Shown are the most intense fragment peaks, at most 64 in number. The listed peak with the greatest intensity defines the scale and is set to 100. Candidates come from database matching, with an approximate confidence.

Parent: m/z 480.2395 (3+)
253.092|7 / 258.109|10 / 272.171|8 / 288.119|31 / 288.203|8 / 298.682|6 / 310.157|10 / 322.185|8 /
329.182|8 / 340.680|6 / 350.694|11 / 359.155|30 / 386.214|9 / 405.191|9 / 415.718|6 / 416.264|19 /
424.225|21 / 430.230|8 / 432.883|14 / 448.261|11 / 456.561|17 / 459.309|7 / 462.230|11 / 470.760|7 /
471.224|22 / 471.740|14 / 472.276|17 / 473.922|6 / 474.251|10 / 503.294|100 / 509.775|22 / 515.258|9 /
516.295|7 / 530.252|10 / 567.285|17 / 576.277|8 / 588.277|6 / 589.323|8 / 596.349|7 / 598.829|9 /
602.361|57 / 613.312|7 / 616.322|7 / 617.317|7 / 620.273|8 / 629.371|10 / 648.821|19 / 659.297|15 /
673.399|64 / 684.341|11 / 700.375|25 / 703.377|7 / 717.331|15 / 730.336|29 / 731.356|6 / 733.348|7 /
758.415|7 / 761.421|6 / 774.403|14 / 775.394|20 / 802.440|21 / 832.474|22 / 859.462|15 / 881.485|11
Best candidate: AAYDHGEVHLQAK
Confidence in the match: strong
PTMs: none
Cleavages seen: 6 of 12
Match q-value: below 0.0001
Neutral mass: 1437.697 Da
Order taken from the database: G6-V8, H9-K13
Annotated peaks: 298.682: y5^2, 329.182: y3-NH3, 432.883: y11^3, 456.561: y12^3, 509.775: y9^2, 567.285: y10^2, 596.349: y5, 648.821: y11^2, 684.341: y12^2, 881.485: y8
Probably co-isolated: TGEAVSGALR, charge 2, m/z 480.76; its peaks: 288.119: b3, 288.203: y2, 359.155: b4, 416.264: y4, 503.294: y5, 602.361: y6, 673.399: y7, 802.440: y8, 859.462: y9

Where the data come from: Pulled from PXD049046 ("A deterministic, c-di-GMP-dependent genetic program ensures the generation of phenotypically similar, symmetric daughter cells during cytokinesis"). In terms of species, the sample is from Myxococcus xanthus. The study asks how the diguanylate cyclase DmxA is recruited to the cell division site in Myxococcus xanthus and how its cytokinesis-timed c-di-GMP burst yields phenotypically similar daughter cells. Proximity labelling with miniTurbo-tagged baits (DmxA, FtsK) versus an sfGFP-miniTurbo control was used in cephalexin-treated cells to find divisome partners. Experimental condition: material: cells; treatment: biotin 100 µM and cephalexin 35 µg/ml; time: 4 h; medium: 1% CTT liquid medium; extract: streptavidin enrichment of biotinylated proteins, on-bead tryptic digest. The sample was digested using trypsin. For these measurements the instrument was Orbitrap Exploris 480 and fragmentation was done by HCD.